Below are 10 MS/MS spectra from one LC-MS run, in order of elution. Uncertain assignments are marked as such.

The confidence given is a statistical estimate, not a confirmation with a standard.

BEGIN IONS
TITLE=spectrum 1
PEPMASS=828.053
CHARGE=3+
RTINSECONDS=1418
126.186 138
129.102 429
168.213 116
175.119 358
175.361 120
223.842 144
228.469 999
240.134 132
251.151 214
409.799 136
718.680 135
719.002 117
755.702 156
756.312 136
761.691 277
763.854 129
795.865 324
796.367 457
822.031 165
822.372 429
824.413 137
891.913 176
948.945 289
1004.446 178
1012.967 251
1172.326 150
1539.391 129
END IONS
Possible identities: unknown
Observed mass: 2481.137 Da

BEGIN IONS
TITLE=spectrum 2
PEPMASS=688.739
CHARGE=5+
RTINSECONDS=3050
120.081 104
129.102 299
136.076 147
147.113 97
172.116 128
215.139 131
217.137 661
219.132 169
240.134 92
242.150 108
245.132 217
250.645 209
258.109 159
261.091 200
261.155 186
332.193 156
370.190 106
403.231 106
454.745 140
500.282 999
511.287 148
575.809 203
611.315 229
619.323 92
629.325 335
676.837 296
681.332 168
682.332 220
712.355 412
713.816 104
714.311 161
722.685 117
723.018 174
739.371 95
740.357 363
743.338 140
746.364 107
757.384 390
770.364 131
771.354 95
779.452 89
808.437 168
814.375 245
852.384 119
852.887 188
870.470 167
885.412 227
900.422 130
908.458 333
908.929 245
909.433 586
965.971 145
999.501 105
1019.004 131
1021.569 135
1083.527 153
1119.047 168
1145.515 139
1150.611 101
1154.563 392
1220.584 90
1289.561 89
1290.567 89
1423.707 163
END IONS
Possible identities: no peptide assigned
Observed mass: 3438.659 Da

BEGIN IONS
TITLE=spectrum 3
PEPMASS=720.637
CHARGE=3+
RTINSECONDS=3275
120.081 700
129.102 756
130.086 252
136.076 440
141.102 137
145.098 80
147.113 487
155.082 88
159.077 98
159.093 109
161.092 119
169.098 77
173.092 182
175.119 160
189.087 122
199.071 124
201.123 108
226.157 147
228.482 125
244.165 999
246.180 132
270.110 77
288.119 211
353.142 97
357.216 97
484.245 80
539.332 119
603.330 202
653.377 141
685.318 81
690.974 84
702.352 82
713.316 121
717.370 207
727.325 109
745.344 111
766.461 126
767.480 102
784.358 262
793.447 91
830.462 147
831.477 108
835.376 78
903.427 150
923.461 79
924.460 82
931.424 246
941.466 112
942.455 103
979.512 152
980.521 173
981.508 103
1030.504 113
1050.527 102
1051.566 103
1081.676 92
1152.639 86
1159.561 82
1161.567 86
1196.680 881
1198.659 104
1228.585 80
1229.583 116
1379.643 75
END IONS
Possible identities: no reliable match
Observed mass: 2158.889 Da

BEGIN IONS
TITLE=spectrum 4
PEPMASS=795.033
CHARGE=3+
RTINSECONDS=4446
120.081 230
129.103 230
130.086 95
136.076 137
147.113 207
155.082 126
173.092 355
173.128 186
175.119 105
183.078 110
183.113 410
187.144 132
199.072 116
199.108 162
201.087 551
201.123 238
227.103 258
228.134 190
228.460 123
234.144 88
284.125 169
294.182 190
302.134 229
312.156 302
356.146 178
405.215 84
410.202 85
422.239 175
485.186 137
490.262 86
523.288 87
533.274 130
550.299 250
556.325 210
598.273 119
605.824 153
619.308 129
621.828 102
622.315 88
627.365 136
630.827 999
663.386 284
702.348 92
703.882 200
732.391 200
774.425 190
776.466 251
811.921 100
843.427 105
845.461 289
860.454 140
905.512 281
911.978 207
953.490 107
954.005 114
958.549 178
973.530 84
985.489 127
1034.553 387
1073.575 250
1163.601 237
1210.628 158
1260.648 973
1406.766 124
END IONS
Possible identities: none found
Observed mass: 2382.077 Da
Seems to contain ions of: LSEPEEELLQQFK/2 at m/z 795.41, with y1 147.113, b2 201.123, y2 294.182, y3 422.239, y4 550.299, y5 663.386, y6 776.466, y7 905.512, y8 1034.553, y9 1163.601, y10 1260.648

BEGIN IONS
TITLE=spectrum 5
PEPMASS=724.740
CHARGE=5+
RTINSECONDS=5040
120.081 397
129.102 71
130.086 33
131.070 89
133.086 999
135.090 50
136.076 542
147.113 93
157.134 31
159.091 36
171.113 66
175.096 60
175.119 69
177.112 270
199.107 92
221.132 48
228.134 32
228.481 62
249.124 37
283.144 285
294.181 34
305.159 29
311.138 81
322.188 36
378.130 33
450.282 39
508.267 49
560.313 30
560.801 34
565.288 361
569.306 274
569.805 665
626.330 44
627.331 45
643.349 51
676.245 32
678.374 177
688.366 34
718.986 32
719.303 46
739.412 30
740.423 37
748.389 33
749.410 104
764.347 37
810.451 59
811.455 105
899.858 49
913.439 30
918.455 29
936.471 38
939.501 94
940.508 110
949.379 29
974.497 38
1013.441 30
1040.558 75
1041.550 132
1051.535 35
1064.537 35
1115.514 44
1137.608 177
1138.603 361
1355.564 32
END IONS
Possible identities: no peptide assigned
Observed mass: 3618.664 Da

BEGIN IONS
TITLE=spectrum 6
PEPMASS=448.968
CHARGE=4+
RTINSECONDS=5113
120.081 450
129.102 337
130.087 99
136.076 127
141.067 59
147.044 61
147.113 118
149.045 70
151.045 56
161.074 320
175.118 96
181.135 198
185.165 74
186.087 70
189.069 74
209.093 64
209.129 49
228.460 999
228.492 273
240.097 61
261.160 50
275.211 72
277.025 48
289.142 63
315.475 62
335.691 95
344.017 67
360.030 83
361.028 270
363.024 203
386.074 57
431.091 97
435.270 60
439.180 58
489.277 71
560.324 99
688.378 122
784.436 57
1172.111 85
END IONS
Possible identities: unknown
Observed mass: 1791.843 Da

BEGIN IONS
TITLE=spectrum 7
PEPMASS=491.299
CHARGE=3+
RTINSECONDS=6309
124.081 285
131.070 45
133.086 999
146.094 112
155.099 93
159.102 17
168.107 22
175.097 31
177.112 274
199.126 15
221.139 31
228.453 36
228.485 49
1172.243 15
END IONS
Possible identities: not identified
Observed mass: 1470.875 Da

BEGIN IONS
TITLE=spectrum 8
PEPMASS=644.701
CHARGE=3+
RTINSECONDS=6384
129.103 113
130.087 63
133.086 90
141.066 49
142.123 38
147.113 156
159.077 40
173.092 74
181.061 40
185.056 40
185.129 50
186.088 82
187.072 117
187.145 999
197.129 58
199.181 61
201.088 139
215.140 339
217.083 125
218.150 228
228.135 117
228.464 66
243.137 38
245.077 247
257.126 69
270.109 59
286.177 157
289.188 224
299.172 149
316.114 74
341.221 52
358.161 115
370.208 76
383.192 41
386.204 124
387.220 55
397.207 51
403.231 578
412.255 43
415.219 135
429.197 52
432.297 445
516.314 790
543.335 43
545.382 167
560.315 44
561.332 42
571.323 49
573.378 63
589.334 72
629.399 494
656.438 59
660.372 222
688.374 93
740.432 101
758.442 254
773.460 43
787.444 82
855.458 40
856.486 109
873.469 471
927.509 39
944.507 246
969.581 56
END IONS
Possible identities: no peptide assigned
Observed mass: 1931.081 Da

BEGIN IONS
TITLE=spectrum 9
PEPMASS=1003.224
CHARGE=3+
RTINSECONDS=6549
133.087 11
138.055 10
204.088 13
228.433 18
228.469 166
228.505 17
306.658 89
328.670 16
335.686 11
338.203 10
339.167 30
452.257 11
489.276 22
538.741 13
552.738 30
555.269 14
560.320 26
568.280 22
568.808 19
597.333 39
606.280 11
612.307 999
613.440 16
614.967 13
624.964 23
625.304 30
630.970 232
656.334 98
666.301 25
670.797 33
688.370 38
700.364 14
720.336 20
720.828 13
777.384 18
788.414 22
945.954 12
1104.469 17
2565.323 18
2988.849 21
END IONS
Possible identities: unknown
Observed mass: 3006.650 Da

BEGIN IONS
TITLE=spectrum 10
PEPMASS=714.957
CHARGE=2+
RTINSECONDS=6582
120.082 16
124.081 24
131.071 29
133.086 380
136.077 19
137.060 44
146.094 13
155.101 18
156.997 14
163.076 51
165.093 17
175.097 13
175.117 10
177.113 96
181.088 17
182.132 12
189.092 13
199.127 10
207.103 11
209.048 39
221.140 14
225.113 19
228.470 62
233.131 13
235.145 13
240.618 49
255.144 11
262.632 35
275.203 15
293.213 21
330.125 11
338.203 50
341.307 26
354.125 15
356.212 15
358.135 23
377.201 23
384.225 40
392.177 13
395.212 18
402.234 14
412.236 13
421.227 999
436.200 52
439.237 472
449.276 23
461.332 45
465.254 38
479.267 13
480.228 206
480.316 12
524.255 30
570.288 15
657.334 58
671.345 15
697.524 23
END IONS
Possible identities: unknown
Observed mass: 1427.899 Da

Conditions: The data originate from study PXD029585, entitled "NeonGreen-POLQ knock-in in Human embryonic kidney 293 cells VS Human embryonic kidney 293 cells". This sample is of Homo sapiens origin. The enzyme used for digestion was trypsin. Instrument: Orbitrap Exploris 480; fragmentation: HCD.